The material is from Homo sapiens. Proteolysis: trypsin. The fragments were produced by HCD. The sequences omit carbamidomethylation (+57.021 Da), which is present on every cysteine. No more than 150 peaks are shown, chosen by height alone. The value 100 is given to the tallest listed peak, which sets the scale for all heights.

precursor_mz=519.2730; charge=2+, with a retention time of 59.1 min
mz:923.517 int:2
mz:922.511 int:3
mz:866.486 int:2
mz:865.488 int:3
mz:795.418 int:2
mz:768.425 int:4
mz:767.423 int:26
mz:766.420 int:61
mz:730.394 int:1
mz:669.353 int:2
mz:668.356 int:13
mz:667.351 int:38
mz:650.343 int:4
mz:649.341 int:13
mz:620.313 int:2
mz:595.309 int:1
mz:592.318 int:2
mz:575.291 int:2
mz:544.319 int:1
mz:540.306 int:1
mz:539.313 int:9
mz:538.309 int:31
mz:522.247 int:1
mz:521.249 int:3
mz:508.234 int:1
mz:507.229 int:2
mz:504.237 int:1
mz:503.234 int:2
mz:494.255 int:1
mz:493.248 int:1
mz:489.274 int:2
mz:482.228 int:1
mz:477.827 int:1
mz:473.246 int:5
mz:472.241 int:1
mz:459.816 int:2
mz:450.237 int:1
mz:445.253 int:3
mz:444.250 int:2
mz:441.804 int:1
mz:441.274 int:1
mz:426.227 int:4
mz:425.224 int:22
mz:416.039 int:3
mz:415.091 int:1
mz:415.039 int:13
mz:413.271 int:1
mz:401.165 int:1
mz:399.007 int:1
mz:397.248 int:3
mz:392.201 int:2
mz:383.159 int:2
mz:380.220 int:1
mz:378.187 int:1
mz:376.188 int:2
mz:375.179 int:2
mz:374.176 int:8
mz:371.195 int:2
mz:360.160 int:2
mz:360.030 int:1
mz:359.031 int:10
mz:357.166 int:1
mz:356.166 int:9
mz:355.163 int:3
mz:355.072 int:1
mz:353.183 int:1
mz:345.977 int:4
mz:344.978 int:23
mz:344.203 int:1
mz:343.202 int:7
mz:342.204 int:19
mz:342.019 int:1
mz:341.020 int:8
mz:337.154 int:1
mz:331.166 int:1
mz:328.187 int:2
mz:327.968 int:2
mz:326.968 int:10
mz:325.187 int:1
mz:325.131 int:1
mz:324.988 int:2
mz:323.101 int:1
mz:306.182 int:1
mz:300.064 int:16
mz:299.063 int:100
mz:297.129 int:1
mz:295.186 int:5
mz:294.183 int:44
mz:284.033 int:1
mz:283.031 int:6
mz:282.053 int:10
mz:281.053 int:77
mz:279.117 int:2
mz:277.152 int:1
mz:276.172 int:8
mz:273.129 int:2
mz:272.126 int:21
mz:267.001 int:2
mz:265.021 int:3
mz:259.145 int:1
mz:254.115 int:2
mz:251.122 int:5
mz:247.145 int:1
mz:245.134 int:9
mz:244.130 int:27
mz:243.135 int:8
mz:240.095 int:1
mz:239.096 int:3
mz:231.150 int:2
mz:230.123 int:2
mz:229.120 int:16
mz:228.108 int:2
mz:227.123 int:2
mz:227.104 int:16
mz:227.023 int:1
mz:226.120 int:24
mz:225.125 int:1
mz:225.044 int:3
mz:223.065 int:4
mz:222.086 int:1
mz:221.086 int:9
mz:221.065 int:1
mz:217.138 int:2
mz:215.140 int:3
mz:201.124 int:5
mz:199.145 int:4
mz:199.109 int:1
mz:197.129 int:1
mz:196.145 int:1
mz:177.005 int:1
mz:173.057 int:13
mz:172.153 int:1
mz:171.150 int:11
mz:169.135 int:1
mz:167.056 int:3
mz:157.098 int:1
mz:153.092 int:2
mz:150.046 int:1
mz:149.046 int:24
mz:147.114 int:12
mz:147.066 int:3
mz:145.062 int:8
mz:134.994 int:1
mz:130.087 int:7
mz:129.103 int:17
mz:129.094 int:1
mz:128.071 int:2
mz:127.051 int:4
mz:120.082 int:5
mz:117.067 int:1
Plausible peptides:
#1 N(+0.98)GVVELMFK: 99%
Modifications: deamidation on N1
Calculated mass: 1036.5263 Da
Error: +4.9 ppm
Matched intensity: 48%
Organism: Homo sapiens
Neutral mass: 1036.531 Da
Order not shown by the fragments: none
Assignments: imm F at 120.082, y1-H2O at 129.103, y1-NH3 at 130.087, a2 at 145.062, y1 at 147.114, b2 at 173.057, a3 at 244.130, a3 iso1 at 245.134, b3-H2O at 254.115, b3 at 272.126, b3 iso1 at 273.129, y2-H2O at 276.172, y2-NH3 at 277.152, y2 at 294.183, y2 iso1 at 295.186, internal VVE at 328.187, internal VEL at 342.204, a4 at 343.202, a4 iso1 at 344.203, b4-H2O at 353.183, internal ELM-H2O at 356.166, internal ELM-H2O iso1 at 357.166, b4 at 371.195, internal ELM at 374.176, internal ELM iso1 at 375.179, internal LMF at 392.201, y3 at 425.224, y3 iso1 at 426.227, internal VVEL at 441.274, internal VELM at 473.246, b5-H2O at 482.228, internal ELMF at 521.249, y4 at 538.309, y4 iso1 at 539.313, b6-H2O at 595.309, y5-H2O at 649.341, y5-H2O iso1 at 650.343, y5 at 667.351, y5 iso1 at 668.356, y5 iso2 at 669.353, y6 at 766.420, y6 iso1 at 767.423, y6 iso2 at 768.425, y7 at 865.488, y7 iso1 at 866.486, y8 at 922.511, y8 iso1 at 923.517